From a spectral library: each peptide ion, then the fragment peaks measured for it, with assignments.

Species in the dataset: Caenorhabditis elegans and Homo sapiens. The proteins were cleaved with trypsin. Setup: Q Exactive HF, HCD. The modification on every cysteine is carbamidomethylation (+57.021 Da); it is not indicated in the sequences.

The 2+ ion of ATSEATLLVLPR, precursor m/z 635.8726
100.076 ... 11
101.072 ... 41
102.056 ... 32 E immonium
104.053 ... 17
110.072 ... 63
120.081 ... 83
127.087 ... 11
129.066 ... 10
129.103 ... 48
130.066 ... 10
130.087 ... 23
136.076 ... 100
145.098 ... 48 a2
147.113 ... 43
155.082 ... 24 b2-H2O
157.134 ... 14
158.093 ... 10 y1-NH3
159.092 ... 16
160.080 ... 17
166.087 ... 11
169.134 ... 10
173.092 ... 49 b2
173.128 ... 14
175.119 ... 55 y1
183.113 ... 11
185.129 ... 12
185.165 ... 35
186.087 ... 13
187.108 ... 14
187.144 ... 13
189.087 ... 16
197.129 ... 17
199.071 ... 12
199.181 ... 20
200.104 ... 11
201.088 ... 19
201.124 ... 44
207.112 ... 13
209.105 ... 17
213.160 ... 21
215.139 ... 15
217.082 ... 28
224.103 ... 10
227.176 ... 15
228.135 ... 10
229.117 ... 22
242.114 ... 17 b3-H2O
243.133 ... 15
244.092 ... 14
244.166 ... 18
255.146 ... 16 y2-NH3
267.115 ... 13
272.173 ... 29 y2
288.121 ... 12 int(SEA)
341.219 ... 34
371.156 ... 11 b4-H2O
385.255 ... 28 y3
484.323 ... 30 y4
597.410 ... 40 y5
710.491 ... 24 y6
811.541 ... 39 y7
882.582 ... 29 y8
1011.632 ... 13 y9
1098.657 ... 21 y10
Certainty: firm, 99%

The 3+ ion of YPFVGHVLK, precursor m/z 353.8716
84.045 ... 5
84.081 ... 18 K-NH3 immonium
86.097 ... 48 L/I immonium
91.055 ... 3
102.056 ... 4
102.092 ... 5
110.072 ... 15 H immonium
119.049 ... 7
120.081 ... 89 F immonium
123.117 ... 10
129.102 ... 21 y1-H2O
130.086 ... 18 y1-NH3
136.076 ... 100 Y immonium
143.094 ... 10
143.118 ... 3
147.044 ... 11
147.113 ... 22 y1
175.119 ... 16
183.113 ... 5
184.133 ... 4
189.160 ... 9
195.090 ... 7 int(GH)
197.128 ... 6
201.124 ... 3
202.107 ... 11
211.108 ... 6
212.104 ... 4
217.133 ... 23 int(PF-CO)
219.149 ... 16 int(FV-CO)
240.134 ... 3
244.166 ... 4
245.127 ... 9 int(PF)
247.143 ... 4 int(FV)
249.123 ... 8
255.644 ... 5
260.197 ... 7 y2
269.643 ... 4
277.119 ... 5
294.155 ... 19 int(VGH)
299.516 ... 7 y8 3+
300.191 ... 4
326.711 ... 3 y6 2+
336.155 ... 5
338.183 ... 9
359.266 ... 5 y3
372.005 ... 6
393.224 ... 5 int(VGHV)
407.239 ... 4 int(GHVL)
431.286 ... 3
441.223 ... 3 int(FVGH)
451.266 ... 7
458.307 ... 4
459.310 ... 9
506.308 ... 3
512.299 ... 3
518.284 ... 3
538.277 ... 6 int(PFVGH)
540.296 ... 5
542.314 ... 3
550.334 ... 4
553.346 ... 12 y5
560.330 ... 4
652.416 ... 8 y6
799.483 ... 4 y7
Certainty: firm, 99%

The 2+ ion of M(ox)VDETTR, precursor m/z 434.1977
70.066 ... 23
72.082 ... 54 V immonium
74.061 ... 100 T immonium
84.045 ... 25 E-H2O immonium
84.081 ... 35
86.097 ... 34
87.056 ... 10
88.040 ... 17 D immonium
100.076 ... 10
101.071 ... 19
102.056 ... 33 E immonium
110.072 ... 57
110.096 ... 9
112.087 ... 14 R-NH3 immonium
114.055 ... 10
115.087 ... 29
116.071 ... 7
120.081 ... 10
127.087 ... 17
128.082 ... 9
129.066 ... 11
129.102 ... 51
130.033 ... 7
130.087 ... 23
136.076 ... 22
143.082 ... 24
145.097 ... 19
147.113 ... 44
155.081 ... 7
155.118 ... 65
158.092 ... 12 y1-NH3
159.077 ... 7
159.100 ... 7
167.082 ... 9
173.093 ... 15
173.129 ... 15
175.119 ... 59 y1
183.113 ... 11 b2-CH4SO
201.124 ... 10
216.097 ... 12
218.150 ... 22
219.116 ... 98 a2
232.118 ... 7
244.639 ... 10
245.138 ... 8
247.110 ... 12 b2
259.141 ... 8 y2-NH3
262.138 ... 14
270.107 ... 7
276.167 ... 21 y2
365.672 ... 38
377.214 ... 29 y3
387.248 ... 13
402.199 ... 37 prec-CH4SO 2+
461.247 ... 7
488.250 ... 12 y4-H2O
498.238 ... 7
506.256 ... 40 y4
603.277 ... 8 y5-H2O
621.285 ... 83 y5
624.307 ... 8
641.333 ... 8
720.354 ... 13 y6
730.337 ... 63
Certainty: firm, 99%